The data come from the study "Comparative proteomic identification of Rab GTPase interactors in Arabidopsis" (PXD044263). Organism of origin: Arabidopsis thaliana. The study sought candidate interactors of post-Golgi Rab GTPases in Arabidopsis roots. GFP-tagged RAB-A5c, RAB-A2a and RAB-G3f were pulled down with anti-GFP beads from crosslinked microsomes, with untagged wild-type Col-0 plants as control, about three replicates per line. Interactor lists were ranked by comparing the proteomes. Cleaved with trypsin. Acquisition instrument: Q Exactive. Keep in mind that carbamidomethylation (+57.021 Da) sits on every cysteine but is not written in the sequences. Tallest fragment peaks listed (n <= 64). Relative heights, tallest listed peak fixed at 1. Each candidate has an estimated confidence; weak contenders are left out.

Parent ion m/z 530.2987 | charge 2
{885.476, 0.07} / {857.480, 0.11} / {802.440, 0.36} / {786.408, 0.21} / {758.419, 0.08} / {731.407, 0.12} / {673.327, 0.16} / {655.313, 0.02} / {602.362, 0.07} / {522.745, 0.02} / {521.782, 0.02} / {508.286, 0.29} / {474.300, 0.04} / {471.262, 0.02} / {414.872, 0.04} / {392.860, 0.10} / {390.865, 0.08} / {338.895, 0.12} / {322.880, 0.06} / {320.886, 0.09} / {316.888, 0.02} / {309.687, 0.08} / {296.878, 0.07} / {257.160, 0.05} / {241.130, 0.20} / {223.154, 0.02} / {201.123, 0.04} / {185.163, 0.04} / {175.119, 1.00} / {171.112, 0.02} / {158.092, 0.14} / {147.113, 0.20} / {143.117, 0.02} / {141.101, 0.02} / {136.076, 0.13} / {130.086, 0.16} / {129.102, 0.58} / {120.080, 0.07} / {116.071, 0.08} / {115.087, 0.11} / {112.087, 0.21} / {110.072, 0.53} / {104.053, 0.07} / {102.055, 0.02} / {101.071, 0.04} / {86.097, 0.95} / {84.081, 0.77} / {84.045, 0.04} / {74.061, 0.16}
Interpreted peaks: 175.119 is y1; 474.300 is y4; 602.362 is y5; 731.407 is y6; 802.440 is y7; 673.327 is b6; 786.408 is b7; 885.476 is b8; 158.092 is y1-17; 257.160 is y2-17; 471.262 is y8-17^2+; 241.130 is b2-17; 655.313 is b6-18; 74.061 is a1; 758.419 is a7; 857.480 is a8; 521.782 is p-17^2+; 201.123 is SL internal; 84.045 is imm E-18; 86.097 is imm L/I; 101.071 is imm Q; 102.055 is imm E; 112.087 is imm R-17
Assignment: TRAEQSLVR
P(correct): 0.99
Modified residues: none | Mass error: -0.4 ppm | Share of listed intensity explained: 52% | Measured neutral mass: 1058.583 Da | Order not shown by the fragments: T1-R2